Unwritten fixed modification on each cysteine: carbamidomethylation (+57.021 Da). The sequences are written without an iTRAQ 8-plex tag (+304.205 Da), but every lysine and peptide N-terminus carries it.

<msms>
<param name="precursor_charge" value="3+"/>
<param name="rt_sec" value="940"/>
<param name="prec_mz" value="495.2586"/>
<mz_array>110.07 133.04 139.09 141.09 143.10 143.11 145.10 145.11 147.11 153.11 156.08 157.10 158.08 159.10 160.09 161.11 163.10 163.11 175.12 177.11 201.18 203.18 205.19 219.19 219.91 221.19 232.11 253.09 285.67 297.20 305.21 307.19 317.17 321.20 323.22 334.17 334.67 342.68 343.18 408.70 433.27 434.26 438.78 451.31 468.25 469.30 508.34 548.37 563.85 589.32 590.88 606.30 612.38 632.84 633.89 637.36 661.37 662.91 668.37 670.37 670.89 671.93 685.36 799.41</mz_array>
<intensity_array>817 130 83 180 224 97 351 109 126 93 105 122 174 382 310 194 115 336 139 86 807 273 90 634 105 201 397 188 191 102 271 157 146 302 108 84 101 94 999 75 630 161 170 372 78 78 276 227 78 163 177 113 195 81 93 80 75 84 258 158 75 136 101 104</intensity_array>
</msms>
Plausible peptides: {"QHDMCGK": "firm"}
Modified residues: only the fixed ones | Chemical formula: C47[13C]14H102N18[15N]2O18S2 | Theoretical neutral mass: 1482.7533 Da | Error: +0.5 ppm | Intensity explained: 33% | Bond coverage: 6 of 6 | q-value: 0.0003 | Protein's organism: Penaeus vannamei | Order not fixed by the main ion series: none
Identified fragments:
ion	m/z
Imm-H	110.07
Imm-C(cam)	133.04
b2^2	285.67
whole tag	305.21
b3-H2O^2	334.17
b3-NH3^2	334.67
b3^2	343.18
b4^2	408.70
b1	433.27
y1	451.31
y2	508.34
y3	668.37
b3	685.36
y4	799.41

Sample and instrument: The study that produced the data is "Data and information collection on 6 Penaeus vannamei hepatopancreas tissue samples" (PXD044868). The sample comes from Penaeus vannamei. Sample details: material: hepatopancreas; treatment: white spot syndrome virus infection; time: 12 h post infection. Proteolytic enzyme: trypsin. The spectra were recorded on Q Exactive HF.